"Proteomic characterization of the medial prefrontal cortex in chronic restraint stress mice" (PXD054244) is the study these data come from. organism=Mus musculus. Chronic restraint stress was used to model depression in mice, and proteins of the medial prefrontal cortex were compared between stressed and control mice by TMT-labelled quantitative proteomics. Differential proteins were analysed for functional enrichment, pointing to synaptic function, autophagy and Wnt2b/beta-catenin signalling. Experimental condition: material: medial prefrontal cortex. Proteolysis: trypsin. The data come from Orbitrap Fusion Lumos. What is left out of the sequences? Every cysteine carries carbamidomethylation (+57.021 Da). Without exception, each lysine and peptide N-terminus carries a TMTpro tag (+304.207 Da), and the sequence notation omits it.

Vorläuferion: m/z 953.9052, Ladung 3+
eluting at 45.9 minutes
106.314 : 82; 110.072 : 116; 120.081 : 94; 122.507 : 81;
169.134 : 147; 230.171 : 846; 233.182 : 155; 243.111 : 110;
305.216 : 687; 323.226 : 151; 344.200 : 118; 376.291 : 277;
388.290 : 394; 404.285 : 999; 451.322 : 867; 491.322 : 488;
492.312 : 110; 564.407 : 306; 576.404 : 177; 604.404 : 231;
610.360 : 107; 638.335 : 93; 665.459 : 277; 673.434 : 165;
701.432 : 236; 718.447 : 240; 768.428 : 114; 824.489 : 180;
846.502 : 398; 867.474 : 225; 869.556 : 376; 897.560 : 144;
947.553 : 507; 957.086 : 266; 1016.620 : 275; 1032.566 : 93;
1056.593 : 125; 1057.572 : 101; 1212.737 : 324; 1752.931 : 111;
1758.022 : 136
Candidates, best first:
- VSINQTPGNKPVFGFTIK [very high]
Mods: only the fixed ones; Chemical formula: C114[13C]21H218N26[15N]6O34; Theoretical neutral mass: 2858.6840 Da; Precursor error: +3.4 ppm; Bond coverage: 12 of 17; Order not shown by the fragments: P7-K10, P11-V12, G14-F15
Annotated peaks:
- 404.285: b1
- 451.322: y1
- 305.216: whole tag
- 947.553: b6
- 491.322: b2
- 846.502: b5
- 869.556: y5
- 1212.737: y8
- 564.407: y2
- 376.291: a1
- 665.459: y3
- 1016.620: y6
- 957.086: y12 2+
- 718.447: b4
- 701.432: internal-PGNK
- 604.404: b3
- 824.489: b10 2+
- 576.404: a3
- 897.560: internal-PGNKPV
- 344.200: internal-PVF
- 243.111: internal-NQ
- 120.081: imm F